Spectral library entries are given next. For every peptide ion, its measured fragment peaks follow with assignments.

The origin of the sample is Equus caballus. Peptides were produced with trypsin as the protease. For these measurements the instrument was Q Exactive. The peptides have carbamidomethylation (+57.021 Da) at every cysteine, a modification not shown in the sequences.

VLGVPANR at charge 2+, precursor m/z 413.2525
102.056;8
110.072;26
112.087;6 <R-NH3 immonium>
114.092;3
120.081;41
127.087;6
129.103;50
130.087;12
136.076;35
141.102;9 <int(PA-CO)>
147.113;25
158.093;8 <y1-NH3>
169.098;11 <int(PA)>
171.113;3 <int(LG)>
175.119;37 <y1>
185.165;88 <a2>
213.160;47 <b2>
229.129;11 <y4²⁺>
231.113;6
237.124;10
239.114;6
246.181;5
270.182;47 <b3>
272.136;10 <y2-NH3>
283.141;8 <int(PAN)>
300.167;3
341.256;7
360.199;7 <y3>
423.199;7
440.226;29 <y4-NH3>
457.253;100 <y4>
613.343;88 <y6>
726.427;15 <y7>
Confidence: firm